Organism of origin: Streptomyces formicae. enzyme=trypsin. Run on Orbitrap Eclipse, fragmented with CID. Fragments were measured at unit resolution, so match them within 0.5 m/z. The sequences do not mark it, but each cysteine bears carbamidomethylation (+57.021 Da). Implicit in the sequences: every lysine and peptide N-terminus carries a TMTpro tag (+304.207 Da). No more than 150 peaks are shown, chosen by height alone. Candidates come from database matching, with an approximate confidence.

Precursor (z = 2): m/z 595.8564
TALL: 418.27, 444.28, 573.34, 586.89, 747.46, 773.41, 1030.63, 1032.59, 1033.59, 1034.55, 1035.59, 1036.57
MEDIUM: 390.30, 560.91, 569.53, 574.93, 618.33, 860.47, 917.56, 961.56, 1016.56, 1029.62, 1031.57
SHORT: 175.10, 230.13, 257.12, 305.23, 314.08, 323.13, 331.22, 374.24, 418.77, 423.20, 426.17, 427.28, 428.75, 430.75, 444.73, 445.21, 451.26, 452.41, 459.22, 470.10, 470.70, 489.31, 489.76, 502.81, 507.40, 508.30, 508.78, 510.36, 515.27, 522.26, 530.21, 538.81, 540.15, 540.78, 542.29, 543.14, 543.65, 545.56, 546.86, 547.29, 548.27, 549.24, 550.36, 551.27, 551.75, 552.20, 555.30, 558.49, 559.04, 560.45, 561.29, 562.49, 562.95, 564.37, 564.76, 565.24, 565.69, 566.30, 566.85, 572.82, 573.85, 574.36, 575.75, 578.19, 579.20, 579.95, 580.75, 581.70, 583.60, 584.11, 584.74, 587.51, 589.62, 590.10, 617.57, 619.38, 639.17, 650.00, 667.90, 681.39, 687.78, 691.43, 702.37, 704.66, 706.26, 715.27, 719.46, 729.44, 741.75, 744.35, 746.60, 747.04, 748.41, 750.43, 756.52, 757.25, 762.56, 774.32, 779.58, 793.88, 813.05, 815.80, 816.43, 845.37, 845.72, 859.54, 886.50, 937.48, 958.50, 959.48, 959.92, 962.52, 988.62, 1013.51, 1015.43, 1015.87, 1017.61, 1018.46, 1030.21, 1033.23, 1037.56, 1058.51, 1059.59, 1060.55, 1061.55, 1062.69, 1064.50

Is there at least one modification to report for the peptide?
No modification to report.

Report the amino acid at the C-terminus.
That is arginine (R).

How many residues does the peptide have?
8 amino acid residues.

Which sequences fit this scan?
IAEELGVR
Reliability: 0.99

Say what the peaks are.
- y1 +R, 175.10
- y3 +GV, 331.22
- y4 +L, 444.28
- y5 +E, 573.34
- y6 +E, 702.37
- y7 +A, 773.41
- b1 +I, 418.27
- b2 +A, 489.31
- b3 +E, 618.33
- b4 +E, 747.46
- b5 +L, 860.47
- b6 +G, 917.56
- b7 +V, 1016.56
- y2-NH3, 257.12
- y4-NH3, 427.28
- y5-H2O, 555.30
- a1, 390.30
- prec-H2O(2+), 586.89
- b3 iso1, 619.38
- b4 iso1, 748.41
- y7 iso1, 774.32
- b7 iso1, 1017.61

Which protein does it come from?
Transcription accessory protein (S1 RNA-binding domain) (KY5_7113c, A0A291QKA3), residues 16 to 23 (not unique: other genes encoding it, 1).

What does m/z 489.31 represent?
Identity of m/z 489.31: b2 - the first 2 residues (IA), charge 1+.

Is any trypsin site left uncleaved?
The peptide contains none.